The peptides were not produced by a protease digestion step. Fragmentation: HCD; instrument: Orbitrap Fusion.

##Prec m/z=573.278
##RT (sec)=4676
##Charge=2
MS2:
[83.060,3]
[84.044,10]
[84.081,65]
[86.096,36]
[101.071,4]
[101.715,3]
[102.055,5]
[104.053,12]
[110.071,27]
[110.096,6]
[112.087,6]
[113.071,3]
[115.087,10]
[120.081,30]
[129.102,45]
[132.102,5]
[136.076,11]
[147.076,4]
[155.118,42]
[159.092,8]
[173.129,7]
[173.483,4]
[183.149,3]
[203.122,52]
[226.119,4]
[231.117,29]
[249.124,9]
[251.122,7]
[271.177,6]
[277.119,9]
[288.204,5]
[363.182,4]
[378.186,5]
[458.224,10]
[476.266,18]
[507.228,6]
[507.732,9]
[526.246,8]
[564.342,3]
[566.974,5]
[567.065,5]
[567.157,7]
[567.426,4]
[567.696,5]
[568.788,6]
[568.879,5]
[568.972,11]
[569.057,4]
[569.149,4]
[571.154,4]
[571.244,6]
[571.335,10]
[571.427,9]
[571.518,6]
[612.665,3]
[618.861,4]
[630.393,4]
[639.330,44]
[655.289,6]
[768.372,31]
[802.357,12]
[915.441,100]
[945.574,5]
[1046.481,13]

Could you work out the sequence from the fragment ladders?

With m/z 573.278 and charge 2+, the precursor has a neutral mass of 1144.541 Da.

y series, C-terminal residue first, counted from water plus a proton (19.018):
y1 132.102: +113.084 = L/I
y2 288.204: +156.102 = R
y4 476.266: +188.062 = a gap that fits G + M, or S + T (order open)
y5 639.330: +163.064 = Y
y6 768.372: +129.042 = E
y7 915.441: +147.069 = F
y8 1046.481: +131.040 = M
Delta mass, final y ion to intact peptide (MH+): 99.07 = V

b series | from N-terminus | start H+ (1.007):
b2 231.117: +230.110 = a gap that fits E + T, or M + V (order open)
b3 378.186: +147.069 = F
b4 507.228: +129.042 = E

These singly charged ions give only part of the sequence: VMFEY{188.062}RL. Each L may be isoleucine.

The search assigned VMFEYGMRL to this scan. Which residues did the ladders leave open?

188.062 = GM (calculated 188.062)
The peptide's calculated mass is 1144.541 Da.

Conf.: 0.99
Ions assigned: 84.044 -> immonium E-H2O; 86.096 -> immonium L/I; 102.055 -> immonium E; 104.053 -> immonium M; 112.087 -> immonium R-NH3; 120.081 -> immonium F; 132.102 -> y1; 136.076 -> immonium Y; 203.122 -> a2; 231.117 -> b2; 249.124 -> FE-CO internal; 271.177 -> y2-NH3; 277.119 -> FE internal; 288.204 -> y2; 378.186 -> b3; 458.224 -> y7++; 476.266 -> y4; 507.228 -> b4; 507.732 -> b8++; 639.330 -> y5; 768.372 -> y6; 915.441 -> y7; 1046.481 -> y8